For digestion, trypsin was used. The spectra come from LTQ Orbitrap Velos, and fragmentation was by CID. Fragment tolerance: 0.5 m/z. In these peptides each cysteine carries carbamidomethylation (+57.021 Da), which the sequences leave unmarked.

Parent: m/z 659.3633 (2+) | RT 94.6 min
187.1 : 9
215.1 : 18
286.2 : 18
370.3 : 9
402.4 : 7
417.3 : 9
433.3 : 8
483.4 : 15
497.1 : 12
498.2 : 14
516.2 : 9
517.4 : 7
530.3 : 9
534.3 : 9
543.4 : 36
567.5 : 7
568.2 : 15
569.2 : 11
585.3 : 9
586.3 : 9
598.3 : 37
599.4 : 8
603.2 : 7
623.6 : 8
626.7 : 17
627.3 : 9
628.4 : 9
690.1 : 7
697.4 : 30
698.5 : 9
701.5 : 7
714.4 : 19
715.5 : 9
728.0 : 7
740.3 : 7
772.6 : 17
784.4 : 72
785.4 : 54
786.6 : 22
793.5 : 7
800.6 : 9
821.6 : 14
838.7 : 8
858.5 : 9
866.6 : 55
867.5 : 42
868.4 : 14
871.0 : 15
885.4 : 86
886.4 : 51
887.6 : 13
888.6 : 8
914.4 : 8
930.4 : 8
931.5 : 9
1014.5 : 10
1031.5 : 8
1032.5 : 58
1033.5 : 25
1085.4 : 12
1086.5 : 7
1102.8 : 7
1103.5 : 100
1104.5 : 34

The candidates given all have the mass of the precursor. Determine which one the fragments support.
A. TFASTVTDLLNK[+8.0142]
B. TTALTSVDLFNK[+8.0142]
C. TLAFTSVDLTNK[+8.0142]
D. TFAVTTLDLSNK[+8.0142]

Best fit: C
The b and y ion matches total 0 for A, 1 for B, 12 for C and 1 for D.

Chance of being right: 99%
Explained peaks:
370.3: y3
483.4: y4
598.3: y5
697.4: y6
784.4: y7
885.4: y8
1032.5: y9
1103.5: y10
215.1: b2
286.2: b3
433.3: b4
534.3: b5
1014.5: y9-H2O
516.2: b5-H2O
603.2: b6-H2O
930.4: b9-H2O
1031.5: b10-H2O
187.1: a2
599.4: y5 iso1
698.5: y6 iso1
886.4: y8 iso1
1033.5: y9 iso1
1104.5: y10 iso1